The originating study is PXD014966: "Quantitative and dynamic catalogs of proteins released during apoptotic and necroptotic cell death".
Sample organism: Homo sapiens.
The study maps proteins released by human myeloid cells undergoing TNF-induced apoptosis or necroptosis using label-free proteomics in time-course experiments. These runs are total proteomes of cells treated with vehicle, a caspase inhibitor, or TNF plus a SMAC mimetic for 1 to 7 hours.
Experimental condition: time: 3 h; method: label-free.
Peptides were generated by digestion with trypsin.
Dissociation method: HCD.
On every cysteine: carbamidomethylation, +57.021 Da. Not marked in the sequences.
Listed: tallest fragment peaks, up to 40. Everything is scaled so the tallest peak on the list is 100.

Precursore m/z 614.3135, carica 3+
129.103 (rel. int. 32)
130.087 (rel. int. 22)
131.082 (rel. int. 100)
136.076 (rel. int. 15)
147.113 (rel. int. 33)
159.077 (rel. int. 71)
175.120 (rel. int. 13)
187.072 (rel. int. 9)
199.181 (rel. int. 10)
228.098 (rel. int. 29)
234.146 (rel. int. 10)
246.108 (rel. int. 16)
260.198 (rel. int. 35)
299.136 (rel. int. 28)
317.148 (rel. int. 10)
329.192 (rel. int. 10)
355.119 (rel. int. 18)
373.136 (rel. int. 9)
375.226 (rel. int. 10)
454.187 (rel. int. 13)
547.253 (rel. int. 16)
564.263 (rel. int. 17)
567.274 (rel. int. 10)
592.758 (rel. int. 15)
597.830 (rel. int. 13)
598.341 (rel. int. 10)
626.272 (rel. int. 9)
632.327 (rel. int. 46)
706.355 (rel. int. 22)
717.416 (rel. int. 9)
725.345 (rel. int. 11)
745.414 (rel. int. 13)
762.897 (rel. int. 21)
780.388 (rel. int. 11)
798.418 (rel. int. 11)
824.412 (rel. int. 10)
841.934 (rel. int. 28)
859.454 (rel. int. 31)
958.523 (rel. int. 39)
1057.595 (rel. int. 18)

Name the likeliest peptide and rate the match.
SASAIGCHVVNIGAEDLK (confidence 99%)

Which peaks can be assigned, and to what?
- y1-H2O, 129.103
- y1-NH3, 130.087
- a2, 131.082
- y1, 147.113
- b2, 159.077
- b3-H2O, 228.098
- b3, 246.108
- y2, 260.198
- b4-H2O, 299.136
- b4, 317.148
- GCH internal, 355.119
- GAED internal, 373.136
- y3, 375.226
- GCHV internal, 454.187
- y11++, 597.830
- y6, 632.327
- y13++, 706.355
- b15-NH3++, 725.345
- y7, 745.414
- y14++, 762.897
- y15++, 798.418
- y16++, 841.934
- y8, 859.454
- y9, 958.523
- y10, 1057.595

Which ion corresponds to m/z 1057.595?
The peak at m/z 1057.595 is y10: the last 10 residues (VVNIGAEDLK), charge 1+.

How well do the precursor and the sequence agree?
That is an error of +2.0 ppm, since the calculated m/z is 614.3122.